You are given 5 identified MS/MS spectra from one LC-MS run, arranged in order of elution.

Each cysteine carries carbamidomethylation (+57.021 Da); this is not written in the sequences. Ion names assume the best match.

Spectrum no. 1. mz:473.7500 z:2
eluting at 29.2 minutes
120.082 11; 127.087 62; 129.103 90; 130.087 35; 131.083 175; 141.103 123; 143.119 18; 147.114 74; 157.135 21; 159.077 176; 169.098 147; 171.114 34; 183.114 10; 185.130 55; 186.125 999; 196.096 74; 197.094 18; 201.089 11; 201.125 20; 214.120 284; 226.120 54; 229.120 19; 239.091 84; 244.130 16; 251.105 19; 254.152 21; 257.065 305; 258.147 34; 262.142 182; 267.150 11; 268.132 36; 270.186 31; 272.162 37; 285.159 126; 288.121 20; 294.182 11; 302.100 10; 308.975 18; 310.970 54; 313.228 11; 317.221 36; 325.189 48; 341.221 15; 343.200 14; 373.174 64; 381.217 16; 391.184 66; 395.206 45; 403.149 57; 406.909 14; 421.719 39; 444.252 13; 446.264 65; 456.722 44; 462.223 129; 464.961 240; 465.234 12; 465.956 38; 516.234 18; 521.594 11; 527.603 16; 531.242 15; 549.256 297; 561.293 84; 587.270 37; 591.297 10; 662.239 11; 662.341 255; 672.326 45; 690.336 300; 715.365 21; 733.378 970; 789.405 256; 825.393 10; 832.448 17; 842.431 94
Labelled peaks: y1-H2O 129.103; y1-NH3 130.087; internal-SA-CO 131.083; internal-VA-CO 143.119; y1 147.114; internal-AL-CO 157.135; internal-SA 159.077; internal-VA 171.114; internal-LS-H2O 183.114; internal-AL 185.130; a2 186.125; b2-NH3 197.094; internal-AE 201.089; internal-LS 201.125; b2 214.120; y2-H2O 244.130; internal-ALS-H2O 254.152; y2 262.142; b3-H2O 267.150; b3-NH3 268.132; internal-ALS 272.162; b3 285.159; internal-SAE 288.121; internal-ALSA 343.200; y3-H2O 373.174; b4-NH3 381.217; y3 391.184; internal-SAED 403.149; y4 462.223; precursor-NH3 2+ 465.234; y5-H2O 531.242; y5 549.256; y6 662.341; y7-H2O 715.365; y7 733.378; y8 832.448
Best candidate: NVALSAEDK
Probability: 0.99
Elemental formula: C39H67N11O16; Precursor neutral mass: 945.485 Da

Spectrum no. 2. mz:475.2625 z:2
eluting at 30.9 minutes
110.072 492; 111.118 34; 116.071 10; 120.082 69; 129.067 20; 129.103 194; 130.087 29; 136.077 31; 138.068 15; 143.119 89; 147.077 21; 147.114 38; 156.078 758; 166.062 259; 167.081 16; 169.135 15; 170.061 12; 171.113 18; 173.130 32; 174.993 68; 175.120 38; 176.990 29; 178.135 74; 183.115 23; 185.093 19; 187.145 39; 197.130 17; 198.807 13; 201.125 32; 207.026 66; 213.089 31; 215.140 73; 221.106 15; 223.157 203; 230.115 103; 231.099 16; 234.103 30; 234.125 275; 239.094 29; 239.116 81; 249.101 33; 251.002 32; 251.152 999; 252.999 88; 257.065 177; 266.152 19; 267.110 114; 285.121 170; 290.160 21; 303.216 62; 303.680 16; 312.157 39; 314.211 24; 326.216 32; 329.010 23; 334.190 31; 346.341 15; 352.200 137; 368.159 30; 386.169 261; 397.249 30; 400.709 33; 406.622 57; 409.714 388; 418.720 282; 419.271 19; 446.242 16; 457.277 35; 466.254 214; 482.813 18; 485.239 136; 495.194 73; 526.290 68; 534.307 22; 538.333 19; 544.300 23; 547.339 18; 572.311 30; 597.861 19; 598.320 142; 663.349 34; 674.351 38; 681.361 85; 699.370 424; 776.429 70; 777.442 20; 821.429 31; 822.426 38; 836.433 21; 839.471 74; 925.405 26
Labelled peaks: immonium H 110.072; y1-H2O 138.068; y1 156.078; internal-VT-CO 173.130; internal-VT-H2O 183.115; internal-TL-CO 187.145; internal-TL-H2O 197.130; internal-VT 201.125; internal-TE-H2O 213.089; internal-TL 215.140; internal-HT-H2O 221.106; a2 223.157; internal-TE 231.099; internal-HT 239.116; b2 251.152; y2-H2O 267.110; y2 285.121; internal-TLV 314.211; b3-H2O 334.190; b3 352.200; y3-H2O 368.159; y3 386.169; y7-H2O 2+ 409.714; y7 2+ 418.720; precursor-H2O 2+ 466.254; y4 485.239; y5 598.320; y6-H2O 681.361; y6 699.370; b7-H2O 776.429; y7 836.433
Best candidate: LHTLVTEH
Probability: 0.99
Elemental formula: C42H68N12O13; Precursor neutral mass: 948.510 Da

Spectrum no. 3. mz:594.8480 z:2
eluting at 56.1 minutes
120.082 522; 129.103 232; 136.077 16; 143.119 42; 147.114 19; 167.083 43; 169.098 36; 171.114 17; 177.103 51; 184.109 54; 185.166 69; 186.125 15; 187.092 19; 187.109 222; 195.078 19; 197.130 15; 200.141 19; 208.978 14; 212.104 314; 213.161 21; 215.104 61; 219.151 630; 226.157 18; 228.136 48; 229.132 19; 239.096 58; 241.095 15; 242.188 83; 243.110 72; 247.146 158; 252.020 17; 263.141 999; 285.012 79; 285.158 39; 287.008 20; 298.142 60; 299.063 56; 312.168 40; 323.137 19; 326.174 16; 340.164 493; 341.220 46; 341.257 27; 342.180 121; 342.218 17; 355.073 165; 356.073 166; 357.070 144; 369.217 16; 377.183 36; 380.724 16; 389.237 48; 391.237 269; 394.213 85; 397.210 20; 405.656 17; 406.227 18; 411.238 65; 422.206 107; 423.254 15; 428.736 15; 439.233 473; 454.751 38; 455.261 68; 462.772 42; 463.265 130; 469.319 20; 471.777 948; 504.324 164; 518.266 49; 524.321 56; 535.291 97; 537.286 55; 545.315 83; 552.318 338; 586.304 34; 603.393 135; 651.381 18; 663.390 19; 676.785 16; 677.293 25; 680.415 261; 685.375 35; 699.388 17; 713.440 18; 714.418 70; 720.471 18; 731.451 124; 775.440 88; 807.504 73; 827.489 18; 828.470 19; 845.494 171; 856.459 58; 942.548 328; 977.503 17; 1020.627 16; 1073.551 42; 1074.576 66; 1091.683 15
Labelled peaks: immonium F 120.082; internal-PN-CO 184.109; internal-VL-CO 185.166; internal-QV-CO 200.141; internal-PN 212.104; internal-VL 213.161; a2 219.151; internal-KP 226.157; internal-QV 228.136; internal-LK 242.188; internal-NQ 243.110; b2 247.146; y2 263.141; internal-PNQ 340.164; internal-QVL 341.220; internal-VLK 341.257; internal-NQV 342.180; y3 391.237; y7 2+ 423.254; internal-PNQV 439.233; y8-NH3 2+ 463.265; internal-QVLK 469.319; y8 2+ 471.777; y4 504.324; y9 2+ 545.315; internal-PNQVL 552.318; b5 586.304; y5 603.393; internal-PNQVLK 680.415; b6 685.375; y6-NH3 714.418; y6 731.451; y7-NH3 828.470; y7 845.494; y8 942.548
Best candidate: VFPNQVLKPF
Probability: 0.99
Elemental formula: C59H89N13O13; Precursor neutral mass: 1187.681 Da

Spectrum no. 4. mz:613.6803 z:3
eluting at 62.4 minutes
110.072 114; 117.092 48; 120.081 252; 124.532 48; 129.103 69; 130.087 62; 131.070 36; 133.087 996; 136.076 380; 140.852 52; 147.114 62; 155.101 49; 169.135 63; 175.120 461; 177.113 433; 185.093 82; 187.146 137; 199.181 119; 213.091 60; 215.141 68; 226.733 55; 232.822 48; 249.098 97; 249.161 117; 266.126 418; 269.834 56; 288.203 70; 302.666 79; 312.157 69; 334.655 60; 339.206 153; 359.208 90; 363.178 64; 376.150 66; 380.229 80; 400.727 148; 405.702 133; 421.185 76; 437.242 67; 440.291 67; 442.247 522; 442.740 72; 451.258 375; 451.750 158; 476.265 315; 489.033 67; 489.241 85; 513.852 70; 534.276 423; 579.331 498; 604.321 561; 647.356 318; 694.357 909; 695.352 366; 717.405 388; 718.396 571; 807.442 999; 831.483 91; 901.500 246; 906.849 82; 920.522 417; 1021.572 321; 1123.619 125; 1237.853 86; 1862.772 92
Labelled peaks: immonium H 110.072; immonium Y 136.076; y1 175.120; internal-LT-CO 187.146; internal-LT 215.141; b2-NH3 249.098; b2 266.126; y2 288.203; b5 2+ 302.666; internal-QPL 339.206; b6 2+ 359.208; b3 363.178; b7-H2O 2+ 400.727; b8-H2O 2+ 451.258; b8-NH3 2+ 451.750; b4 476.265; y4 579.331; b5 604.321; y5 694.357; b6 717.405; y6 807.442; b8-H2O 901.500; y7 920.522; y8 1021.572
Best candidate: HQPLQLTTLLDQYIR
Probability: 0.99
Elemental formula: C83H135N23O24; Precursor neutral mass: 1838.019 Da

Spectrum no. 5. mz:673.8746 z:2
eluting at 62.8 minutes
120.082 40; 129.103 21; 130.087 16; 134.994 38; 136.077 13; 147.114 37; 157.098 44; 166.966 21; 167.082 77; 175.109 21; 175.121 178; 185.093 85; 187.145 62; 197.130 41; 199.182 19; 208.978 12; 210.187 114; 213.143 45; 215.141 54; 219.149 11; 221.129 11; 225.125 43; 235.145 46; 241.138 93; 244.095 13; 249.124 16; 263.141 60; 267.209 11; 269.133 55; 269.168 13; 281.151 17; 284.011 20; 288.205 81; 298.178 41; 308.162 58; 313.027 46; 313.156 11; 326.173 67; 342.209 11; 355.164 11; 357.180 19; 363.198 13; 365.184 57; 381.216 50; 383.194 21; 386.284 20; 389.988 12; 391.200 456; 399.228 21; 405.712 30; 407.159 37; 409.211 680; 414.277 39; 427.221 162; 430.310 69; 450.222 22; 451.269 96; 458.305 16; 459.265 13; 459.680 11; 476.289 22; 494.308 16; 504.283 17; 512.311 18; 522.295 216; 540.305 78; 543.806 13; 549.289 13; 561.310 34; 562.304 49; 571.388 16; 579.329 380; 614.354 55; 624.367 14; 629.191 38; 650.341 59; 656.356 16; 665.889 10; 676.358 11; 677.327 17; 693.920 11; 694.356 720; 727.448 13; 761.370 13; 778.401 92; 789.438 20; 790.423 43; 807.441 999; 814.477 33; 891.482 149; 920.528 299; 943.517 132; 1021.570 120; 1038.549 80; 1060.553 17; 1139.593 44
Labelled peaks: immonium Y 136.077; y1 175.121; internal-LT-CO 187.145; a2 197.130; internal-LT 215.141; b2 225.125; internal-DQ 244.095; y2 288.205; a3 298.178; b3-H2O 308.162; b3 326.173; internal-LDQ 357.180; a4 399.228; internal-DQY 407.159; b4-H2O 409.211; b4 427.221; y3 451.269; a5 512.311; b5-H2O 522.295; b5 540.305; y4-NH3 562.304; y4 579.329; y5-NH3 677.327; y5 694.356; y6-H2O 789.438; y6 807.441; y7 920.528; y8 1021.570
Best candidate: [Gln->pyro-Glu]-QLTTLLDQYIR
Probability: 0.99
Elemental formula: C61H99N15O19; Precursor neutral mass: 1345.735 Da

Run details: The biological source of the sample is Homo sapiens. Fragmentation type: HCD.